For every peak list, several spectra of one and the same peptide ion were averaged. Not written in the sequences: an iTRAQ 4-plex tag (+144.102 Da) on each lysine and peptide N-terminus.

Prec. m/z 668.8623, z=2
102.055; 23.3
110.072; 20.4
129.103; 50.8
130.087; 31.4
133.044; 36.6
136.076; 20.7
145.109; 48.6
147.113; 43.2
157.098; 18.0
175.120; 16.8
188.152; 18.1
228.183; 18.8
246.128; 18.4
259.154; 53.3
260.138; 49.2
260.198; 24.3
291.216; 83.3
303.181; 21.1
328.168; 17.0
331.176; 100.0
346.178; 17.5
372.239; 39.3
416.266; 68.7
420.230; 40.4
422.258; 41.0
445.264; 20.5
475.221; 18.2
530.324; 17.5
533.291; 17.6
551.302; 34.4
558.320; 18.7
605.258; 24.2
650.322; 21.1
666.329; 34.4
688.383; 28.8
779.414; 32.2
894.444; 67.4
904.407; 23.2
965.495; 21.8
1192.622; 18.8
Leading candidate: NLWIDEMK, 99%
Modified residues: only the fixed ones | Theoretical neutral mass: 1335.7100 Da | Explained intensity: 35% | Bond coverage: 7 of 7
Ion assignments:
102.055; 23.3 (imm(E))
110.072; 20.4 (none)
129.103; 50.8 (none)
130.087; 31.4 (none)
133.044; 36.6 (none)
136.076; 20.7 (none)
145.109; 48.6 (cleaved tag)
147.113; 43.2 (none)
157.098; 18.0 (none)
175.120; 16.8 (none)
188.152; 18.1 (none)
228.183; 18.8 (none)
246.128; 18.4 (none)
259.154; 53.3 (b1)
260.138; 49.2 (none)
260.198; 24.3 (none)
291.216; 83.3 (y1)
303.181; 21.1 (none)
328.168; 17.0 (none)
331.176; 100.0 (none)
346.178; 17.5 (none)
372.239; 39.3 (b2)
416.266; 68.7 (none)
420.230; 40.4 (none)
422.258; 41.0 (y2)
445.264; 20.5 (none)
475.221; 18.2 (none)
530.324; 17.5 (a3)
533.291; 17.6 (y3-H2O)
551.302; 34.4 (y3)
558.320; 18.7 (b3)
605.258; 24.2 (none)
650.322; 21.1 (none)
666.329; 34.4 (y4)
688.383; 28.8 (none)
779.414; 32.2 (y5)
894.444; 67.4 (none)
904.407; 23.2 (none)
965.495; 21.8 (y6)
1192.622; 18.8 (none)

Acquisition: The material is from Plasmodium falciparum. Method used for fragmentation: HCD.